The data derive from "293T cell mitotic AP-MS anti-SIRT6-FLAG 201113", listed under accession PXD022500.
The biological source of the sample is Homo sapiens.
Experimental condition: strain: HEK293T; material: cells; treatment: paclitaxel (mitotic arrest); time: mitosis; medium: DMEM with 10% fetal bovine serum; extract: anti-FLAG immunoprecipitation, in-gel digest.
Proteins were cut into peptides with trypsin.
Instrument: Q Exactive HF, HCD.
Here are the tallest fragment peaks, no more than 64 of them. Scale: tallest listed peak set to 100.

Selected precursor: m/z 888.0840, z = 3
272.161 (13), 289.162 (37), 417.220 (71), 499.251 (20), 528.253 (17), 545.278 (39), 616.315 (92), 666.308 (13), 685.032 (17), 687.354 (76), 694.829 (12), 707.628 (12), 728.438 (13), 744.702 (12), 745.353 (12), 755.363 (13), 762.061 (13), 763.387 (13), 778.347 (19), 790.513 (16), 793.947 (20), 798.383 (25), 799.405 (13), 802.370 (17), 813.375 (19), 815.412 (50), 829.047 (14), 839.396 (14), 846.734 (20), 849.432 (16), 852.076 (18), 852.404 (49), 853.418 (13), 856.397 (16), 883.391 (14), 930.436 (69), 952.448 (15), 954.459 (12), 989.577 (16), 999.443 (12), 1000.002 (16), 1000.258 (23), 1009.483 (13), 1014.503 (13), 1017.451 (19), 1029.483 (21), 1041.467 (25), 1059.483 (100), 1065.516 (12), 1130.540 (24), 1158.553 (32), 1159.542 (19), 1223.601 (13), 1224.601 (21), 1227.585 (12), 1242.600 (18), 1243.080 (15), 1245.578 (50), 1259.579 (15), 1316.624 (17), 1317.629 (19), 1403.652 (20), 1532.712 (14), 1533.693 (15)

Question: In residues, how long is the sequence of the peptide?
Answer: It contains 29 residues.

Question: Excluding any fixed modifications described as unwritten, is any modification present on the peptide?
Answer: No modification to report.

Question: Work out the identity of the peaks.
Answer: 289.16 y3 | 417.22 y5 | 545.28 y6 | 616.32 y7 | 687.35 y8 | 815.41 y9 | 930.44 y10 | 1059.48 y11 | 1158.55 y12 | 1245.58 y13 | 1316.62 y14 | 1403.65 y15 | 1532.71 y16 | 272.16 b3 | 1017.45 b12 | 1130.54 b13 | 1259.58 b14 | 528.25 y6-NH3 | 798.38 y9-NH3 | 1041.47 y11-H2O | 1227.59 y13-H2O | 499.25 b6-H2O | 999.44 b12-H2O | 1317.63 y14 iso1

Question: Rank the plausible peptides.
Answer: SALSSASGPDSGIESASVEDQAAQGAGGR (0.99)